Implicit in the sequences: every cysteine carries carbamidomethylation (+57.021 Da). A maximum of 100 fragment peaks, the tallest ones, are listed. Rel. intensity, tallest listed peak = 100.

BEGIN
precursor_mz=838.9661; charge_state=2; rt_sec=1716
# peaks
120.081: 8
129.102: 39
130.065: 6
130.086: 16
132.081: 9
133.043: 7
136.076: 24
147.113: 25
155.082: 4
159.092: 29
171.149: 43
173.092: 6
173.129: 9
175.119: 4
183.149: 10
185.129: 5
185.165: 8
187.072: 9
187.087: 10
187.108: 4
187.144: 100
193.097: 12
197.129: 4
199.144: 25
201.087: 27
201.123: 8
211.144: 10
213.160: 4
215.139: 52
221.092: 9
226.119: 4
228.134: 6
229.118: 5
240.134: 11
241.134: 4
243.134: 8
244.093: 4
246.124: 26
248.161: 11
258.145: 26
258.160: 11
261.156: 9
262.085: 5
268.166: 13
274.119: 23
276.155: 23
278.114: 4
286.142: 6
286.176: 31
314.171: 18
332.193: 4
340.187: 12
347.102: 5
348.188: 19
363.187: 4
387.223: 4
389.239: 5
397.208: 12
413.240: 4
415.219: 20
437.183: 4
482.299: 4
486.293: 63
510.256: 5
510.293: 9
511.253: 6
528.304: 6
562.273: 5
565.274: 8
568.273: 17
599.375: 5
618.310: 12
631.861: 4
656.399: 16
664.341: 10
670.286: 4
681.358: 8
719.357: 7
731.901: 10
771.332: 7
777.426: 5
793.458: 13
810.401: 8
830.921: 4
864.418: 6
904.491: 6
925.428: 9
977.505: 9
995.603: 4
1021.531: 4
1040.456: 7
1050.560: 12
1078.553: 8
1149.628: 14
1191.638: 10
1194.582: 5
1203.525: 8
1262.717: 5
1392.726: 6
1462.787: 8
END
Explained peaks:
y1-H2O: 129.102
y1-NH3: 130.086
y1: 147.113
internal AE-CO: 173.092
internal LP-CO: 183.149
internal IA: 185.129
internal LV-CO: 185.165
a2: 187.144
b2-H2O: 197.129
internal AE: 201.087
internal VE-CO: 201.123
internal LP: 211.144
internal LV: 213.160
b2: 215.139
internal VE: 229.118
internal EL: 243.134
y2-H2O: 258.145
b3-H2O: 268.166
y2: 276.155
b3: 286.176
internal IAE: 314.171
internal PIE: 340.187
a4: 387.223
y3: 389.239
b4-H2O: 397.208
internal AELV: 413.240
b4: 415.219
y4: 486.293
b5-H2O: 510.293
b5: 528.304
y5: 599.375
y11^2: 631.861
y6: 656.399
y13^2: 731.901
y7: 793.458
y8-NH3: 904.491
b9: 1021.531
y9: 1050.560
b10: 1078.553
y10: 1149.628
b11: 1191.638
y11: 1262.717
y13: 1462.787
Shortlist:
1. TIAELVEQHGLPIEK (very high)
Elemental formula: C75H125N19O24 | Calculated monoisotopic mass: 1675.9145 Da | Error: +1.9 ppm | Bond coverage: 12 of 14 | Species: Vibrio anguillarum | Order not fixed by the main ion series: T1-I2, E7-Q8

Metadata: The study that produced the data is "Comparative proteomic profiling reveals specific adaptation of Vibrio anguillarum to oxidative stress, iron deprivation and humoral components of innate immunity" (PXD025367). Sample source (organism): Vibrio anguillarum. Proteins were cut into peptides with trypsin. Which instrument and fragmentation? Q Exactive and HCD.